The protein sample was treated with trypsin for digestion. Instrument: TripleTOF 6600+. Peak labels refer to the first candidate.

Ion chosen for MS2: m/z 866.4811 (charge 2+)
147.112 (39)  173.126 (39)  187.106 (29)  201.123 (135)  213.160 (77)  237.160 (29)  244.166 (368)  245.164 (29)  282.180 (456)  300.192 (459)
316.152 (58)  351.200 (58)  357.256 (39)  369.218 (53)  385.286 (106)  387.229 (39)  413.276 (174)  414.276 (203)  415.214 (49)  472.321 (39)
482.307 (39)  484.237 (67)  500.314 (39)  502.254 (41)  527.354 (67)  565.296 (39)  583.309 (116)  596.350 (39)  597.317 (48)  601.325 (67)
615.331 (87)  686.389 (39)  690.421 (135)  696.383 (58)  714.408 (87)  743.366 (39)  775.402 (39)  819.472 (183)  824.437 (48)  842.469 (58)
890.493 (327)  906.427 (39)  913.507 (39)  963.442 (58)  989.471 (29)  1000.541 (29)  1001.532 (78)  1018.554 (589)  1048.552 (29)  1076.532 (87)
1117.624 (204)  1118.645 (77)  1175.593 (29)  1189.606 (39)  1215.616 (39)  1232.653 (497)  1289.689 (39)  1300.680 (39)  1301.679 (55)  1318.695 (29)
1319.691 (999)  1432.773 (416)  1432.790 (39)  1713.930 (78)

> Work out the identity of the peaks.
* 147.11 = y1 +K
* 244.17 = y2 +P
* 357.26 = y3 +L
* 414.28 = y4 +G
* 527.35 = y5 +L
* 690.42 = y6 +Y
* 819.47 = y7 +E
* 890.49 = y8 +A
* 1018.55 = y9 +Q
* 1117.62 = y10 +V
* 1232.65 = y11 +D
* 1319.69 = y12 +S
* 1432.77 = y13 +L
* 201.12 = b2 +LS
* 300.19 = b3 +V
* 413.28 = b4 +L
* 500.31 = b5 +S
* 615.33 = b6 +D
* 714.41 = b7 +V
* 842.47 = b8 +Q
* 913.51 = b9 +A
* 1318.70 = b12 +EYL
* 1000.54 = y9-H2O
* 1001.53 = y9-NH3
* 1215.62 = y11-NH3
* 282.18 = b3-H2O
* 597.32 = b6-H2O
* 696.38 = b7-H2O
* 824.44 = b8-H2O
* 1300.68 = b12-H2O
* 1301.68 = b12-NH3
* 173.13 = a2
* 187.11 = int SV
* 213.16 = int VL
* 316.15 = int LSD

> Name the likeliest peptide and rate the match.
LSVLSDVQAEYLGLPK
How sure: firm, 99%

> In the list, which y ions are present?
y1, y2, y3, y4, y5, y6, y7, y8, y9, y10, y11, y12 and y13.

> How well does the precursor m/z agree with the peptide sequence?
Expected m/z 866.4800; deviation +1.3 ppm.

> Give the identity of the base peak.
The ion y12 accounts for m/z 1319.691: the last 12 residues (SDVQAEYLGLPK), charge 1+.